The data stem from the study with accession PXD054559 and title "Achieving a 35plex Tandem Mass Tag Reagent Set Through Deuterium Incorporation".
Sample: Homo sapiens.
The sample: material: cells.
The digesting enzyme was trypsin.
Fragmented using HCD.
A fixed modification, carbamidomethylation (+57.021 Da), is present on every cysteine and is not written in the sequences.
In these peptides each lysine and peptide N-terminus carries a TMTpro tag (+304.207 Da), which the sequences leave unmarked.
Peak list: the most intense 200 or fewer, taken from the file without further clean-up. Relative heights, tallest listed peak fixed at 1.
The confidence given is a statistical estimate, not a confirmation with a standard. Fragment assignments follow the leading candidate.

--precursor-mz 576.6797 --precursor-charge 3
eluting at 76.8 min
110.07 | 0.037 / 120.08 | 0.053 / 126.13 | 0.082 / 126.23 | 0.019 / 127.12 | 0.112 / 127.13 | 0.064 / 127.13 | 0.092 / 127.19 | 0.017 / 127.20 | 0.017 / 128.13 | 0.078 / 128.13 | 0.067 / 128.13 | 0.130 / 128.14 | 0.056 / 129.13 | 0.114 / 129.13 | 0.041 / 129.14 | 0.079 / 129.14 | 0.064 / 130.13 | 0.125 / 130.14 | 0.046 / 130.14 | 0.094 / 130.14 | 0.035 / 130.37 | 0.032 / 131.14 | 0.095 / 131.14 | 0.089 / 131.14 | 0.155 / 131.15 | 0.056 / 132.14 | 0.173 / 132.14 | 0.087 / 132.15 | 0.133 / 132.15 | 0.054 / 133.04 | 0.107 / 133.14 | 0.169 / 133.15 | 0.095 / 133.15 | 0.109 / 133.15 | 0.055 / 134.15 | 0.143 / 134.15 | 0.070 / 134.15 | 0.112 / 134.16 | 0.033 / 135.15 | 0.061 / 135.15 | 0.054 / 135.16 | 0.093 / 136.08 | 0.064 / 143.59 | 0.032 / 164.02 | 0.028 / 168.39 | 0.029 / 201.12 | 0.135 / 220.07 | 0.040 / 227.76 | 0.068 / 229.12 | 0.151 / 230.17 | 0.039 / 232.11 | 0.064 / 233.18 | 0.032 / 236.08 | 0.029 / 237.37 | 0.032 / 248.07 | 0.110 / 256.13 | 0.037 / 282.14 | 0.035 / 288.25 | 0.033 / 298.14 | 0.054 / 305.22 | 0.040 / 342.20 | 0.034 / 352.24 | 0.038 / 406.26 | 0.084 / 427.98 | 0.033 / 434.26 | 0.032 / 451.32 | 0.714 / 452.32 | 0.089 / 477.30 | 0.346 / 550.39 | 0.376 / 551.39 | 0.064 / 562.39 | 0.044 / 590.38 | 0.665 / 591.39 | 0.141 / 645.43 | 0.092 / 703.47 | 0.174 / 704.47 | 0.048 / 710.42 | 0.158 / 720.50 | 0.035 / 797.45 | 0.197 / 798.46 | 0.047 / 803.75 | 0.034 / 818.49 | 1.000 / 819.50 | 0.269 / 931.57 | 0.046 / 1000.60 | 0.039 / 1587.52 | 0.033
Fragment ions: reporter at 126.13, reporter at 127.12, reporter at 127.13, reporter at 127.13, reporter at 128.13, reporter at 128.13, reporter at 128.13, reporter at 128.14, reporter at 129.13, reporter at 129.13, reporter at 129.14, reporter at 129.14, reporter at 130.13, reporter at 130.14, reporter at 130.14, reporter at 130.14, reporter at 131.14, reporter at 131.14, reporter at 131.14, reporter at 131.15, reporter at 132.14, reporter at 132.14, reporter at 132.15, reporter at 132.15, immonium C(cam) at 133.04, reporter at 133.14, reporter at 133.15, reporter at 133.15, reporter at 133.15, reporter at 134.15, reporter at 134.15, reporter at 134.15, reporter at 134.16, reporter at 135.15, reporter at 135.15, reporter at 135.16, int IS at 201.12, int SC-CO at 220.07, int LD at 229.12, int SC at 248.07, whole tag at 305.22, int LLD at 342.20, b1 at 406.26, y1 at 451.32, y1 13C at 452.32, b2 at 477.30, y2 at 550.39, y2 13C at 551.39, a3 at 562.39, b3 at 590.38, b3 13C at 591.39, b4 at 703.47, b4 13C at 704.47, y3 at 710.42, y4 at 797.45, y4 13C at 798.46, b5 at 818.49, b5 13C at 819.50, b6 at 931.57, b7-H2O at 1000.60
Suggested sequence: TALLDISCVK [very high]
PTMs: only the fixed ones
Molecular formula: C64[13C]14H136N14[15N]4O22S
Precursor mass error: +1.4 ppm
Protein's organism: Homo sapiens
Measured neutral mass: 1727.017 Da
Order not fixed by the main ion series: none